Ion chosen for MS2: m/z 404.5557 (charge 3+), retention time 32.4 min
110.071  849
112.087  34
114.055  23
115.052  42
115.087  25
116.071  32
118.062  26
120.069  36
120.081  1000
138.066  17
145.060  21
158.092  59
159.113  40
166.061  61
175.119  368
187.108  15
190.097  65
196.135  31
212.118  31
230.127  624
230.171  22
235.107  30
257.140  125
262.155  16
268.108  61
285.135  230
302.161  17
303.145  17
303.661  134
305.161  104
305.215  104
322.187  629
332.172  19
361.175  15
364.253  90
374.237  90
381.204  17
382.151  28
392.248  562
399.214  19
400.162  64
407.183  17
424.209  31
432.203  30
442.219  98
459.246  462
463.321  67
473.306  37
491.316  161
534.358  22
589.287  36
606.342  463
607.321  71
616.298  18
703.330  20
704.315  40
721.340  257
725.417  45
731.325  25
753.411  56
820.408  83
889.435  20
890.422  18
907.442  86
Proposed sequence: [TMTpro]-SVDFHFR
How sure: 0.99
Formula: C50[13C]7H83N13[15N]2O14 | Error: +2.7 ppm | Share of listed intensity explained: 86% | Cleavages seen: 6 of 6 | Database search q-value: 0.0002 | Protein: Targeting protein for Xklp2 (TPX2, Q9ULW0) | Residues: 257-263 | Precursor neutral mass: 1210.645 Da | Order not fixed by the main ion series: none
Peaks accounted for: y1 (175.119); y2 (322.187); y3 (459.246); y3^2 (230.127); y4^2 (303.661); y5 (721.340); y5^2 (361.175); y6 (820.408); b1 (392.248); b2 (491.316); b3 (606.342); b4 (753.411); y1-NH3 (158.092); y2-NH3 (305.161); y3-NH3 (442.219); y4-NH3 (589.287); y5-H2O (703.330); y5-NH3 (704.315); b2-H2O (473.306); a1 (364.253); a2 (463.321); a4 (725.417); internal-FH-CO (257.140); internal-FH (285.135); internal-DFH (400.162); internal-FHF (432.203); H immonium (110.071); R-NH3 immonium (112.087); F immonium (120.081); cleaved tag (305.215)

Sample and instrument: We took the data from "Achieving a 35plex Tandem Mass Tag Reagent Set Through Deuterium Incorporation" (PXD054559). The sample material stems from Homo sapiens. The sample: material: cells. The proteins were cleaved with trypsin. Fragmentation was done with HCD.